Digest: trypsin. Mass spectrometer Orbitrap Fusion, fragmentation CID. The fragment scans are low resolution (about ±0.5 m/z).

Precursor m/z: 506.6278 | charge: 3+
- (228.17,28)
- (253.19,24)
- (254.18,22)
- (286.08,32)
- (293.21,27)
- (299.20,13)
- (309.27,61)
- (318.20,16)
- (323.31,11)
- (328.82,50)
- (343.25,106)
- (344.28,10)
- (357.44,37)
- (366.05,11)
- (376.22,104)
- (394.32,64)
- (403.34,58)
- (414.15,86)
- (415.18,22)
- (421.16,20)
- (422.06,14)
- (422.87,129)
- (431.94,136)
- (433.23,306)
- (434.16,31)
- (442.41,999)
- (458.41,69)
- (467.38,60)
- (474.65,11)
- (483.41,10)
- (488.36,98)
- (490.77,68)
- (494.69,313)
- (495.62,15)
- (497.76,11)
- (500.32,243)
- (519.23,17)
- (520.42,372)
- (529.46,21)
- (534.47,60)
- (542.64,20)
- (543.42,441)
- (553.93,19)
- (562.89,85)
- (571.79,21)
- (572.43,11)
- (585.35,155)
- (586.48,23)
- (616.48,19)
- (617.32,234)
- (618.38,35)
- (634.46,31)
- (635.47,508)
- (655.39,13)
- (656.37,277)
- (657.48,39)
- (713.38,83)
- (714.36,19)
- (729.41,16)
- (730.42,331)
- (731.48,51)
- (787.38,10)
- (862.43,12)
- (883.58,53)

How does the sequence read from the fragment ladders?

Precursor (3+) at m/z 506.6278: neutral mass 1516.862 Da.

Starting from water plus a proton (19.018), the y series reads from the C-terminus:
y1 376.22: +357.20 = K(+229.16)
y2 433.23: +57.01 = G
y3 520.42: +87.19 = S
y4 635.47: +115.05 = D
y6 862.43: +226.96 = perhaps A + R, or L/I + N, or Q + V (order unknown)
Mass difference, last y ion to MH+: 655.44 = residues not identified by this step

The b-ion series, read from the N-terminus, with a start of 1.007 (one proton):
b? 228.17: +227.16 = perhaps A + R, or L/I + N, or Q + V (order unknown)
b? 585.35: +357.18 = K(+229.16)
b? 656.37: +71.02 = A
b? 713.38: +57.01 = G
b? 883.58: +170.20 = perhaps A + V, or G + L/I (order unknown)

Putting the steps together: <227.16>K[TMT6plex]AG<170.20>DSGK[TMT6plex]. This is not a full sequence.

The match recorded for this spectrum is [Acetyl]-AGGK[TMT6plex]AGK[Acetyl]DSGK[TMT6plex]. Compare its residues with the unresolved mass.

227.16 Da is [Acetyl]-AGG, whose residues add up to 227.091.
170.20 Da is K[Acetyl], whose residues add up to 170.106.
Calculated mass 1516.862 Da; observed 1516.862 Da.

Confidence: 99%
Peak assignments:
- y1, 376.22
- y2, 433.23
- y3, 520.42
- y4, 635.47
- y5^2, 403.34
- y6, 862.43
- y6^2, 431.94
- y7^2, 467.38
- b3, 228.17
- b4, 585.35
- b4^2, 293.21
- b5, 656.37
- b5^2, 328.82
- b6, 713.38
- b6^2, 357.44
- b7, 883.58
- b7^2, 442.41
- b9^2, 543.42
- b10^2, 571.79
- y4-H2O, 617.32
- y6-H2O^2, 422.87
- b8-H2O^2, 490.77
- b10-H2O^2, 562.89
- y2+i, 434.16
- b4+i, 586.48
- b5+i, 657.48
- b6+i, 714.36